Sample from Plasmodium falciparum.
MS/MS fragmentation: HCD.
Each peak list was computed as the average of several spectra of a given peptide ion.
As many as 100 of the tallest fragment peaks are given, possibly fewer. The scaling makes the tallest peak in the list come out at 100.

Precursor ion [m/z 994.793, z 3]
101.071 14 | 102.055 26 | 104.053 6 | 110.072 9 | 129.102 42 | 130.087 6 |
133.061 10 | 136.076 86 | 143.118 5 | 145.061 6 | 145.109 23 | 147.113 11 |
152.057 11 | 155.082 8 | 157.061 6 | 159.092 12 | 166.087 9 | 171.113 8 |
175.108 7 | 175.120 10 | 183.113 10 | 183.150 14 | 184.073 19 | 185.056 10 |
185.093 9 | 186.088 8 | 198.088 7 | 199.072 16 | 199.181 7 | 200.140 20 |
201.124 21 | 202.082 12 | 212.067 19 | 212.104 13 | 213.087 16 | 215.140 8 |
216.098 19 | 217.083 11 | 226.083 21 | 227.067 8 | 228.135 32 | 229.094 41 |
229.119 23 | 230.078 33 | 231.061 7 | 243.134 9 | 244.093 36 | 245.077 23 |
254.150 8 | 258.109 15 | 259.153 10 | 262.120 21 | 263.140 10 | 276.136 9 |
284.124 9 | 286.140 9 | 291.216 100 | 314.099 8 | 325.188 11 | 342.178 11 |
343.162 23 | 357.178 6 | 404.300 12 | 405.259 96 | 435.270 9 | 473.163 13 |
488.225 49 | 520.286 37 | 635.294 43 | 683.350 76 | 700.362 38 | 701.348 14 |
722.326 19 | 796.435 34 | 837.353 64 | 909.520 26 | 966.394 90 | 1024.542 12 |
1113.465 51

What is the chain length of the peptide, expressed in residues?
A total of 22 residues.

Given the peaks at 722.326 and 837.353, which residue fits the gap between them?
The gap comes to 115.027. The residue that fits is aspartate (D), residue mass 115.027.

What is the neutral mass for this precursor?
2981.357 Da, where the mass equals 3 times (m/z − 1.00728).

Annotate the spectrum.
291.216 = y1; 405.259 = y2; 520.286 = y3; 683.350 = y4; 342.178 = y4++; 796.435 = y5; 909.520 = y6; 1024.542 = y7; 259.153 = b1; 488.225 = b3; 635.294 = b4; 722.326 = b5; 837.353 = b6; 966.394 = b7; 1113.465 = b8; 200.140 = int NI-CO; 201.124 = int DL-CO; 202.082 = int ND-CO; 216.098 = int NE-CO; 217.083 = int DE-CO; 226.083 = int NE-H2O; 227.067 = int DE-H2O; 228.135 = int NI; 229.094 = int NN; 229.119 = int DL; 230.078 = int ND; 244.093 = int NE; 245.077 = int DE; 262.120 = int FN; 343.162 = int NDL; 357.178 = int INE; 473.163 = int NEND; 102.055 = immonium E; 136.076 = immonium Y; 145.109 = whole tag

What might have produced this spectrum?
(itraq4)-NNDFSDEFFNNINENDLLYDNK(itraq4), probability 0.99

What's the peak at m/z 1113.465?
The signal at m/z 1113.465 corresponds to b8, namely the first 8 residues (NNDFSDEF), charge 1+.